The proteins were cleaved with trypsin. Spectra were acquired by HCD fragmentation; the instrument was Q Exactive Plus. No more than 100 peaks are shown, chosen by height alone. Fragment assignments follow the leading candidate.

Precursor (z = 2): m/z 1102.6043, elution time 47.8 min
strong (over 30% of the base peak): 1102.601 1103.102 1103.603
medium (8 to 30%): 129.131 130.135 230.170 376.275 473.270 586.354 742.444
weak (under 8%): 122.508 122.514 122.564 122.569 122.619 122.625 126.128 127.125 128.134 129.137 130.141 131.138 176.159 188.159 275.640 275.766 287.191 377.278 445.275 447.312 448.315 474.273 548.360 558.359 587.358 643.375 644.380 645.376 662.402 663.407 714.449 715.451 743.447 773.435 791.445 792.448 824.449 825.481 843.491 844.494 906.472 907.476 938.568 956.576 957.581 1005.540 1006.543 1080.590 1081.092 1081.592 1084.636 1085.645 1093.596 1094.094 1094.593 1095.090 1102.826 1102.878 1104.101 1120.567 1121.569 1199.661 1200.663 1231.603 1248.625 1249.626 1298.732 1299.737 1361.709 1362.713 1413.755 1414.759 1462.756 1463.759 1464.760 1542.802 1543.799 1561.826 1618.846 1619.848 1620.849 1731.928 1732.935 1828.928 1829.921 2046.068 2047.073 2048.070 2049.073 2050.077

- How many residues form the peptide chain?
  A total of 16 residues.

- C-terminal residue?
  The residue is lysine (K).

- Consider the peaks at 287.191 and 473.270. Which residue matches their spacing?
  Subtraction gives 186.079, which matches the residue mass of tryptophan (W) (186.079).

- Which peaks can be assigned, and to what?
  126.13 (reporter), 127.13 (reporter), 128.13 (reporter), 129.13 (reporter), 129.14 (reporter), 130.14 (reporter), 130.14 (reporter), 131.14 (reporter), 230.17 (tag ion), 287.19 (b1), 376.28 (y1), 377.28 (y1+i), 445.28 (a2), 447.31 (y2), 448.32 (y2+i), 473.27 (b2), 474.27 (b2+i), 548.36 (y3), 558.36 (a3), 586.35 (b3), 587.36 (b3+i), 643.38 (b4), 644.38 (b4+i), 662.40 (y4), 663.41 (y4+i), 714.45 (a5), 715.45 (a5+i), 742.44 (b5), 743.45 (b5+i), 773.44 (y5-H2O), 791.45 (y5), 792.45 (y5+i), 825.48 (b6-H2O), 843.49 (b6), 844.49 (b6+i), 906.47 (y6), 907.48 (y6+i), 938.57 (b7-H2O), 956.58 (b7), 957.58 (b7+i), 1005.54 (y7), 1006.54 (y7+i), 1084.64 (b8), 1085.65 (b8+i), 1093.60 (precursor-H2O²⁺), 1094.09 (precursor-NH3²⁺), 1094.59 (precursor-NH3²⁺+i), 1095.09 (precursor-NH3²⁺+2i), 1102.60 (precursor²⁺), 1103.10 (precursor²⁺+i), 1103.60 (precursor²⁺+2i), 1104.10 (precursor²⁺+3i), 1120.57 (y8), 1121.57 (y8+i), 1199.66 (b9), 1200.66 (b9+i), 1231.60 (y9-NH3), 1248.63 (y9), 1249.63 (y9+i), 1298.73 (b10), 1299.74 (b10+i), 1361.71 (y10), 1362.71 (y10+i), 1413.76 (b11), 1414.76 (b11+i), 1462.76 (y11), 1463.76 (y11+i), 1464.76 (y11+2i), 1542.80 (b12), 1543.80 (b12+i), 1561.83 (y12), 1618.85 (y13), 1619.85 (y13+i), 1620.85 (y13+2i), 1731.93 (y14), 1732.94 (y14+i), 1828.93 (b15), 1829.92 (b15+i)

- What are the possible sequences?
  - (+229.16)-GWIGVTIQDVDENTAK(+229.16) (confidence 99%)

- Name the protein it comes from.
  Probable periplasmic serine endoprotease DegP-like (DQK91_06545, A0A6P1ZJX4), residues 284 to 299.

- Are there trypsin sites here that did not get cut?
  Missed cleavages: none.

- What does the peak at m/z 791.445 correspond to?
  The ion at m/z 791.445 is y5, corresponding to the last 5 residues (ENTAK), charge 1+.

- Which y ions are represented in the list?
  y1, y2, y3, y4, y5, y6, y7, y8, y9, y10, y11, y12, y13 and y14.